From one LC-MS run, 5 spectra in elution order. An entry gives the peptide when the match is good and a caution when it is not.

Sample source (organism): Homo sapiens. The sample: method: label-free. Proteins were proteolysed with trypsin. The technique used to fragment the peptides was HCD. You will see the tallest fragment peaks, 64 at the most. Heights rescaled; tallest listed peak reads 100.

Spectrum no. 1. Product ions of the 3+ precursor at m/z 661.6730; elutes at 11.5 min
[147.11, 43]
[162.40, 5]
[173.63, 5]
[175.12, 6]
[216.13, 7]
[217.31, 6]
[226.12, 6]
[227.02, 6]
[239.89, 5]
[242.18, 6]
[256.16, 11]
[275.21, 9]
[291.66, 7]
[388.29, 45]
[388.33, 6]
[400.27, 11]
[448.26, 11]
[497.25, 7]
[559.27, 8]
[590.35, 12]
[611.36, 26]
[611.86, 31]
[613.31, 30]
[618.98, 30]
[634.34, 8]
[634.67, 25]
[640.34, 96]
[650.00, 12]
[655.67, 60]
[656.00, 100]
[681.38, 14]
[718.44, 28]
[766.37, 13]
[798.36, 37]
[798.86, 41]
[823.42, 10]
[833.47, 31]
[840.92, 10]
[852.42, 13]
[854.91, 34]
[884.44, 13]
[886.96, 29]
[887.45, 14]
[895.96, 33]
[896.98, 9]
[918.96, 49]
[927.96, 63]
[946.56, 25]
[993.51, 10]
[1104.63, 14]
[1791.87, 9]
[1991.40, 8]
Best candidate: KSSGM(ox)DKESALDKSDLKK
Confidence in the match: firm
Explained intensity: 70%
Neutral mass: 1981.997 Da
Fragment annotation:
[147.11, 43] y1
[162.40, 5] none
[173.63, 5] none
[175.12, 6] none
[216.13, 7] b2
[217.31, 6] none
[226.12, 6] none
[227.02, 6] none
[239.89, 5] none
[242.18, 6] int(LK)
[256.16, 11] none
[275.21, 9] y2
[291.66, 7] none
[388.29, 45] y3
[388.33, 6] none
[400.27, 11] none
[448.26, 11] none
[497.25, 7] none
[559.27, 8] none
[590.35, 12] y5
[611.36, 26] none
[611.86, 31] none
[613.31, 30] none
[618.98, 30] y17 3+
[634.34, 8] none
[634.67, 25] none
[640.34, 96] precursor-CH4SO 3+
[650.00, 12] none
[655.67, 60] precursor-H2O 3+
[656.00, 100] precursor-NH3 3+
[681.38, 14] y12 2+
[718.44, 28] y6
[766.37, 13] none
[798.36, 37] b15 2+
[798.86, 41] b15 2+ M+1
[823.42, 10] none
[833.47, 31] y7
[840.92, 10] y15 2+
[852.42, 13] none
[854.91, 34] b16 2+
[884.44, 13] y16 2+
[886.96, 29] none
[887.45, 14] none
[895.96, 33] y17-CH4SO 2+
[896.98, 9] none
[918.96, 49] b17 2+
[927.96, 63] y17 2+
[946.56, 25] y8
[993.51, 10] none
[1104.63, 14] y10
[1791.87, 9] none
[1991.40, 8] none

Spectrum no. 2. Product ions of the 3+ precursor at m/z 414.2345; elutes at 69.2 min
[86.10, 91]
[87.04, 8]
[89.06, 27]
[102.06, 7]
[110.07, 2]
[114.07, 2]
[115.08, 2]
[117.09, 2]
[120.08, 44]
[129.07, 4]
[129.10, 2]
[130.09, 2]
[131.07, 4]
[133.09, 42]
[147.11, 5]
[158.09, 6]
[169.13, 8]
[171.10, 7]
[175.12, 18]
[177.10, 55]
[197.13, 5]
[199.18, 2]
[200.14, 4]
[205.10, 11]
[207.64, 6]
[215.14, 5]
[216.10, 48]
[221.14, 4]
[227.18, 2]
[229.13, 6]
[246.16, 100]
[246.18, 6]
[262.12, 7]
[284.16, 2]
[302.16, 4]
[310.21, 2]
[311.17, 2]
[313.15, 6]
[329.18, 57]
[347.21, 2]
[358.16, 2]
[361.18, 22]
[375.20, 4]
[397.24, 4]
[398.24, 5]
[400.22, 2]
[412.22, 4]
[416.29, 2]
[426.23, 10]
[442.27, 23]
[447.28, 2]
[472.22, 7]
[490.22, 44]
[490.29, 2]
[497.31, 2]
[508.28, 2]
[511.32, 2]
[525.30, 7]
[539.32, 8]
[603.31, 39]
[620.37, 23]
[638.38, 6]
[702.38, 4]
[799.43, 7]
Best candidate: TNIIPVIEDAR
Confidence in the match: fair
Runners-up: TNIIPVLEDAR (speculative)
The I/L forms fit the peaks equally well.
Neutral mass: 1239.682 Da
Fragment annotation (top candidate):
[86.10, 91] imm(L/I)
[87.04, 8] none
[89.06, 27] none
[102.06, 7] imm(E)
[110.07, 2] none
[114.07, 2] none
[115.08, 2] none
[117.09, 2] none
[120.08, 44] none
[129.07, 4] none
[129.10, 2] none
[130.09, 2] none
[131.07, 4] none
[133.09, 42] none
[147.11, 5] none
[158.09, 6] y1-NH3
[169.13, 8] int(PV-CO)
[171.10, 7] none
[175.12, 18] y1
[177.10, 55] none
[197.13, 5] int(PV)
[199.18, 2] int(II-CO)
[200.14, 4] none
[205.10, 11] none
[207.64, 6] none
[215.14, 5] none
[216.10, 48] b2
[221.14, 4] none
[227.18, 2] int(II)
[229.13, 6] y2-NH3
[246.16, 100] y2
[246.18, 6] none
[262.12, 7] none
[284.16, 2] none
[302.16, 4] y5 2+
[310.21, 2] int(IPV)
[311.17, 2] b3-H2O
[313.15, 6] none
[329.18, 57] b3
[347.21, 2] none
[358.16, 2] int(IED)
[361.18, 22] y3
[375.20, 4] none
[397.24, 4] none
[398.24, 5] none
[400.22, 2] y7 2+
[412.22, 4] none
[416.29, 2] none
[426.23, 10] none
[442.27, 23] b4
[447.28, 2] none
[472.22, 7] y4-H2O
[490.22, 44] y4
[490.29, 2] none
[497.31, 2] none
[508.28, 2] none
[511.32, 2] a5
[525.30, 7] none
[539.32, 8] b5
[603.31, 39] y5
[620.37, 23] b6-H2O
[638.38, 6] b6
[702.38, 4] y6
[799.43, 7] y7

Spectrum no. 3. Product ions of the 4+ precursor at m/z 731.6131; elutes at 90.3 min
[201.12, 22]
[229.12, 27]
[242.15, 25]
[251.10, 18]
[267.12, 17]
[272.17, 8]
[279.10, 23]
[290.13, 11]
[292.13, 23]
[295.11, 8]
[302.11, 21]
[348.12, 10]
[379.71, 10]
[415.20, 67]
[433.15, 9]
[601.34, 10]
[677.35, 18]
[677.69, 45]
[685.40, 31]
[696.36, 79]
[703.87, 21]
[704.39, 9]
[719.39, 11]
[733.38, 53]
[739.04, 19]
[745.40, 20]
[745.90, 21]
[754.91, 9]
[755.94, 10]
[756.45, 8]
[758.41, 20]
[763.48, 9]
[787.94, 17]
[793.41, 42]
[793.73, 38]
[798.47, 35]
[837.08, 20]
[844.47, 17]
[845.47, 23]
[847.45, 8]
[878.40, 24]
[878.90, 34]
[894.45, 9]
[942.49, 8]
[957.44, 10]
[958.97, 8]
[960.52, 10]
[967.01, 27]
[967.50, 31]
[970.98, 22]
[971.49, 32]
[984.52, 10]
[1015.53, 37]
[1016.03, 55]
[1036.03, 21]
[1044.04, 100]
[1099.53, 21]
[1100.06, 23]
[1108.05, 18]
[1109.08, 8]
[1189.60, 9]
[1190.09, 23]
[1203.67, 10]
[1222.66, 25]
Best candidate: LDWMYQGPGGMVNRDEYLLGRPIDK
Confidence in the match: good
Explained intensity: 47%
Neutral mass: 2922.423 Da
Fragment annotation:
[201.12, 22] a2
[229.12, 27] b2
[242.15, 25] none
[251.10, 18] none
[267.12, 17] int(MY-CO)
[272.17, 8] none
[279.10, 23] none
[290.13, 11] none
[292.13, 23] int(YQ)
[295.11, 8] int(MY)
[302.11, 21] int(DW)
[348.12, 10] none
[379.71, 10] none
[415.20, 67] b3
[433.15, 9] int(DWM)
[601.34, 10] none
[677.35, 18] y18 3+
[677.69, 45] none
[685.40, 31] y6
[696.36, 79] y19 3+
[703.87, 21] none
[704.39, 9] none
[719.39, 11] none
[733.38, 53] none
[739.04, 19] y20 3+
[745.40, 20] none
[745.90, 21] none
[754.91, 9] none
[755.94, 10] none
[756.45, 8] none
[758.41, 20] none
[763.48, 9] none
[787.94, 17] none
[793.41, 42] y21 3+
[793.73, 38] none
[798.47, 35] y7
[837.08, 20] y22 3+
[844.47, 17] none
[845.47, 23] none
[847.45, 8] none
[878.40, 24] none
[878.90, 34] none
[894.45, 9] none
[942.49, 8] none
[957.44, 10] none
[958.97, 8] none
[960.52, 10] none
[967.01, 27] y17 2+
[967.50, 31] none
[970.98, 22] none
[971.49, 32] none
[984.52, 10] none
[1015.53, 37] y18 2+
[1016.03, 55] y18 2+ M+1
[1036.03, 21] none
[1044.04, 100] y19 2+
[1099.53, 21] none
[1100.06, 23] none
[1108.05, 18] y20 2+
[1109.08, 8] none
[1189.60, 9] y21 2+
[1190.09, 23] none
[1203.67, 10] y10
[1222.66, 25] none

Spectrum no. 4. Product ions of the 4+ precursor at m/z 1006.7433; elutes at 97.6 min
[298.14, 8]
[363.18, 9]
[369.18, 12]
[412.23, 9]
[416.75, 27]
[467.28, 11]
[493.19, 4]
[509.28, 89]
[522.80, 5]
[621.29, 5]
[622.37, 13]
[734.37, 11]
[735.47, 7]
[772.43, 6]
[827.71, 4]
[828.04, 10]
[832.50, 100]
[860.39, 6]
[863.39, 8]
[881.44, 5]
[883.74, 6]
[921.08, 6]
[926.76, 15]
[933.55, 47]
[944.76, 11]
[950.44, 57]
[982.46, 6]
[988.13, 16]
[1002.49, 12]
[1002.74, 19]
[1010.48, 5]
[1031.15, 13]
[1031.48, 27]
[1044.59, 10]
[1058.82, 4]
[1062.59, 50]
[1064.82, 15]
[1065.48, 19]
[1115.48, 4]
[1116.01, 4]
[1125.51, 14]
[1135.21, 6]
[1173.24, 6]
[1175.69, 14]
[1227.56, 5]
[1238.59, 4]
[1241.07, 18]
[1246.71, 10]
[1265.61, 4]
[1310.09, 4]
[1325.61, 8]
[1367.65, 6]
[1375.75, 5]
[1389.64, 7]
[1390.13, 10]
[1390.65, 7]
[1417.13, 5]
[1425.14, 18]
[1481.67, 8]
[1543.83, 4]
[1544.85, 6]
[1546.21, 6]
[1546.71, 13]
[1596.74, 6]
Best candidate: TEFDKLFEDLKEDDKTHEMEPAEAIETPLLPHQK
Confidence in the match: firm
Explained intensity: 85%
Neutral mass: 4022.944 Da
Fragment annotation:
[298.14, 8] int(EPA)
[363.18, 9] int(PHQ)
[369.18, 12] int(PAEA)
[412.23, 9] y3
[416.75, 27] y7 2+
[467.28, 11] y8 2+
[493.19, 4] b4
[509.28, 89] y4
[522.80, 5] y9-H2O 2+
[621.29, 5] b5
[622.37, 13] y5
[734.37, 11] b6
[735.47, 7] none
[772.43, 6] y14 2+
[827.71, 4] b20 3+
[828.04, 10] b20 3+ M+1
[832.50, 100] y7
[860.39, 6] none
[863.39, 8] b14 2+
[881.44, 5] b7
[883.74, 6] b22 3+
[921.08, 6] none
[926.76, 15] b23 3+
[933.55, 47] y8
[944.76, 11] none
[950.44, 57] b24 3+
[982.46, 6] none
[988.13, 16] b25 3+
[1002.49, 12] precursor-NH3 4+
[1002.74, 19] precursor-NH3 4+ M+1
[1010.48, 5] b8
[1031.15, 13] b26 3+
[1031.48, 27] b26 3+ M+1
[1044.59, 10] y9-H2O
[1058.82, 4] none
[1062.59, 50] y9
[1064.82, 15] b27 3+
[1065.48, 19] none
[1115.48, 4] none
[1116.01, 4] none
[1125.51, 14] b9
[1135.21, 6] none
[1173.24, 6] none
[1175.69, 14] y10
[1227.56, 5] none
[1238.59, 4] b10
[1241.07, 18] b20 2+
[1246.71, 10] y11
[1265.61, 4] none
[1310.09, 4] none
[1325.61, 8] none
[1367.65, 6] none
[1375.75, 5] y12
[1389.64, 7] none
[1390.13, 10] none
[1390.65, 7] none
[1417.13, 5] none
[1425.14, 18] b24 2+
[1481.67, 8] b25 2+
[1543.83, 4] y14
[1544.85, 6] y14 M+1
[1546.21, 6] b26 2+
[1546.71, 13] b26 2+ M+1
[1596.74, 6] b27 2+

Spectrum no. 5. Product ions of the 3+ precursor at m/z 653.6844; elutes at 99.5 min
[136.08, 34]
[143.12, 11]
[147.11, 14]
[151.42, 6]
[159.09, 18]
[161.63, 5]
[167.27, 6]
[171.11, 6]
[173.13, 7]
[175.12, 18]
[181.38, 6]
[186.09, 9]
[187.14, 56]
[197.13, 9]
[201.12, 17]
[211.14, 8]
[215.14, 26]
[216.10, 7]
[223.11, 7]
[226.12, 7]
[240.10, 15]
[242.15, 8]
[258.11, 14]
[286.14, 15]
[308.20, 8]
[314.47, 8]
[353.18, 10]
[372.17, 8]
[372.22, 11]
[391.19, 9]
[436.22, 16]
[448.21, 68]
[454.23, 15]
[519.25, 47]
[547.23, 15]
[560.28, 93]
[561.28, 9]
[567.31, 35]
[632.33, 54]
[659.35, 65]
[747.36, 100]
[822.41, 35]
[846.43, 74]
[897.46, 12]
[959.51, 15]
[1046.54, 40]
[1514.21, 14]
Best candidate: EQITISQLSLVDLAGSER
Confidence in the match: firm
Explained intensity: 59%
Neutral mass: 1958.031 Da
Fragment annotation:
[136.08, 34] none
[143.12, 11] none
[147.11, 14] none
[151.42, 6] none
[159.09, 18] none
[161.63, 5] none
[167.27, 6] none
[171.11, 6] none
[173.13, 7] int(IS-CO)
[175.12, 18] y1
[181.38, 6] none
[186.09, 9] none
[187.14, 56] int(IT-CO)
[197.13, 9] int(IT-H2O)
[201.12, 17] int(IS)
[211.14, 8] none
[215.14, 26] int(IT)
[216.10, 7] y4-NH3 2+
[223.11, 7] none
[226.12, 7] none
[240.10, 15] b2-H2O
[242.15, 8] int(QI)
[258.11, 14] b2
[286.14, 15] none
[308.20, 8] none
[314.47, 8] none
[353.18, 10] b3-H2O
[372.17, 8] none
[372.22, 11] none
[391.19, 9] y3
[436.22, 16] none
[448.21, 68] y4
[454.23, 15] b4-H2O
[519.25, 47] y5
[547.23, 15] none
[560.28, 93] none
[561.28, 9] none
[567.31, 35] b5-H2O
[632.33, 54] y6
[659.35, 65] none
[747.36, 100] y7
[822.41, 35] none
[846.43, 74] y8
[897.46, 12] none
[959.51, 15] y9
[1046.54, 40] y10
[1514.21, 14] none